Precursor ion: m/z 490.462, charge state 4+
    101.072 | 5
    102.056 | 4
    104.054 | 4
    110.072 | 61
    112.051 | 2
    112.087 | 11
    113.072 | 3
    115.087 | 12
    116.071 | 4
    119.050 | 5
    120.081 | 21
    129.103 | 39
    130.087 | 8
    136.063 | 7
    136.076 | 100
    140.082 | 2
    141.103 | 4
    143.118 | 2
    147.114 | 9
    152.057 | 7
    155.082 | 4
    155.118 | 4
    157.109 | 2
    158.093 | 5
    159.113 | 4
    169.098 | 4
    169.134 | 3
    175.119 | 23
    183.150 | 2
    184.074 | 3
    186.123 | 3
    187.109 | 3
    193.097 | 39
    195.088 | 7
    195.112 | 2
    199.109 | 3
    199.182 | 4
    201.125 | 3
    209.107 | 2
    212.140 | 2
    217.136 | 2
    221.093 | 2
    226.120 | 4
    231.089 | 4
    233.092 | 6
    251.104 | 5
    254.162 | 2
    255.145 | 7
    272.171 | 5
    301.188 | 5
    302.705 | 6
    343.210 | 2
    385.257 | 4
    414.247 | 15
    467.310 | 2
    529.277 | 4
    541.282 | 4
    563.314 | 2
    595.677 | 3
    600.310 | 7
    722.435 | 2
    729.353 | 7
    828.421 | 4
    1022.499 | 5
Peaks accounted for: 102.056 = imm(E); 110.072 = imm(H); 112.087 = imm(R-NH3); 136.076 = imm(Y); 141.103 = int(AP-CO); 157.109 = y1-H2O; 158.093 = y1-NH3; 169.098 = int(AP); 175.119 = y1; 193.097 = a2; 195.088 = int(HG); 221.093 = b2; 254.162 = y2-H2O; 255.145 = y2-NH3; 272.171 = y2; 343.210 = y3; 414.247 = y4; 529.277 = y5; 600.310 = y6; 729.353 = y7; 828.421 = y8; 1022.499 = y10
Potential peptides:
1. GYYDDDAHGHVEADAAPR, confident
Molecular formula: C83H115N25O31; Theoretical neutral mass: 1957.8191 Da; Intensity explained: 59%; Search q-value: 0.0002; Protein match: Woronin body major protein (hex-1, P87252); Neutral mass: 1957.819 Da

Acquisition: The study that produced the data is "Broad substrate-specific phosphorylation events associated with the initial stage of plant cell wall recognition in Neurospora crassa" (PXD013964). Sample organism: Neurospora crassa. Experimental condition: strain: FGSC 2489; genotype: wild type; medium: Vogel's salts, pre-grown on 2% sucrose; treatment: D-galacturonic acid + L-rhamnose; dose: 1 mM each; time: 2 minute; extract: IMAC phosphopeptide enrichment. Cleaved with trypsin. Acquisition instrument: Q Exactive.